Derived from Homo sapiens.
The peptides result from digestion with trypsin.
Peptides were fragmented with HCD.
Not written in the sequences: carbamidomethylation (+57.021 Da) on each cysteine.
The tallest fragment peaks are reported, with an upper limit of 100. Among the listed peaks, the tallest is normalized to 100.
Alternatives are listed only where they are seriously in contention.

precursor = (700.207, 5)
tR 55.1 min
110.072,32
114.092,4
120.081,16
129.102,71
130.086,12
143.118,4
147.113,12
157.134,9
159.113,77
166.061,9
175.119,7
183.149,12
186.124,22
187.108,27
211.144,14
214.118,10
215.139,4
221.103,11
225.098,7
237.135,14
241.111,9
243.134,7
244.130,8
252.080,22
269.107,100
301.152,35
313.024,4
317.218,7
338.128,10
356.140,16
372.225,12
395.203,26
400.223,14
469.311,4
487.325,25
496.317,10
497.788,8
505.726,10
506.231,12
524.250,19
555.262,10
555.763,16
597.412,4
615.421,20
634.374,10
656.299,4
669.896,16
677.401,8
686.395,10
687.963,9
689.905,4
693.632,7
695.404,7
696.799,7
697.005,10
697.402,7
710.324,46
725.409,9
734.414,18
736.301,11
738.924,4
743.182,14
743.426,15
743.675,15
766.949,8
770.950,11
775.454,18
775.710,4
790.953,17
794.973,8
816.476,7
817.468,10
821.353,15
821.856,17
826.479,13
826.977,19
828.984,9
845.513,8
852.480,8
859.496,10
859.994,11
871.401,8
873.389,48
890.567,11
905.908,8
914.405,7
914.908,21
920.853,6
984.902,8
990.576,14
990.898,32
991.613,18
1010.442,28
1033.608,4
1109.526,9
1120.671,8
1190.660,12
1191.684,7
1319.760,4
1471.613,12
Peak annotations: 147.11 [y1+] | 317.22 [y3+] | 159.11 [y3++] | 487.33 [y5+] | 615.42 [y6+] | 890.57 [y8+] | 991.61 [y9+] | 496.32 [y9++] | 1120.67 [y10+] | 634.37 [y11++] | 669.90 [y12++] | 734.41 [y13++] | 790.95 [y14++] | 826.48 [y15++] | 990.58 [y26+++] | 187.11 [b2+] | 301.15 [b3+] | 400.22 [b4+] | 689.91 [b12++] | 794.97 [b14++] | 859.50 [b15++] | 677.40 [b18+++] | 129.10 [y1-H2O+] | 130.09 [y1-NH3+] | 725.41 [y13-H2O++] | 817.47 [y15-H2O++] | 372.23 [a4+] | 696.80 [prec-NH3^5] | 110.07 [immonium H] | 120.08 [immonium F] | 697.01 [prec-NH3^5 13C] | 826.98 [y15++ 13C] | 859.99 [b15++ 13C]
Proposed peptide: SVNVKPLVTHRFPLEKALEAFETFKKGLGLK
Confidence: secure, 99%
Elemental formula: C164H266N42O42 | Monoisotopic mass: 3495.9970 Da | Matched intensity: 40% | Backbone bonds with an ion: 19 of 30 | Order not shown by the fragments: S1-V2, P6-F12, P13-L14, F24-K25, G27-L28, G29-L30